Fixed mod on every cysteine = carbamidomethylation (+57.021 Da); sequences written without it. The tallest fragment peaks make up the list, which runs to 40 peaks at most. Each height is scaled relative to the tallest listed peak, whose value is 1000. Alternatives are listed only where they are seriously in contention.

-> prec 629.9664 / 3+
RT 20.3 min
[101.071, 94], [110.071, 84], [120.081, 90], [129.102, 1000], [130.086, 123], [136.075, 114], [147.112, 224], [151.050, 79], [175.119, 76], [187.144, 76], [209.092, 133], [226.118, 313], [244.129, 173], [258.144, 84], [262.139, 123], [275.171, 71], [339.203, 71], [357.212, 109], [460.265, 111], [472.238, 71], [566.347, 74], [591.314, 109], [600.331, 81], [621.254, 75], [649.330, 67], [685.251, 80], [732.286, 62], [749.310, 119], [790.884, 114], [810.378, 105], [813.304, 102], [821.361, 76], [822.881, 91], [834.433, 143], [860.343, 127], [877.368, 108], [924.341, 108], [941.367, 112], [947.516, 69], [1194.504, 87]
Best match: DKLDKYAIQQM(ox)M(ox)EDK (99%)
Mods: oxidation on M11 and oxidation on M12; Molecular formula: C79H130N20O29S2; Calculated monoisotopic mass: 1886.8754 Da; Precursor error: +1.0 ppm; Bond coverage: 10 of 14; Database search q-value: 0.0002; Protein: Myomesin-2 (MYOM2, P54296); Neutral mass: 1886.877 Da
Interpreted peaks: 101.071 (Imm-Q); 129.102 (y1-H2O); 130.086 (y1-NH3); 136.075 (Imm-Y); 147.112 (y1); 226.118 (b2-H2O); 244.129 (b2); 262.139 (y2); 339.203 (b3-H2O); 357.212 (b3); 472.238 (b4); 600.331 (b5); 621.254 (y5-CH4SO); 685.251 (y5); 749.310 (y6-CH4SO); 790.884 (y13-CH4SO++); 813.304 (y6); 822.881 (y13++); 834.433 (b7); 877.368 (y7-CH4SO); 924.341 (y7-NH3); 941.367 (y7); 947.516 (b8)

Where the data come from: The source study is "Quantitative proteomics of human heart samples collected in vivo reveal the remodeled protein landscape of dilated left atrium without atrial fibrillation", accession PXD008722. The sample material stems from Homo sapiens. The sample: material: right atrium biopsy; clinical group: mitral valve regurgitation; fraction: 12. The digestion used trypsin. Precursors were fragmented using HCD; instrument: Q Exactive.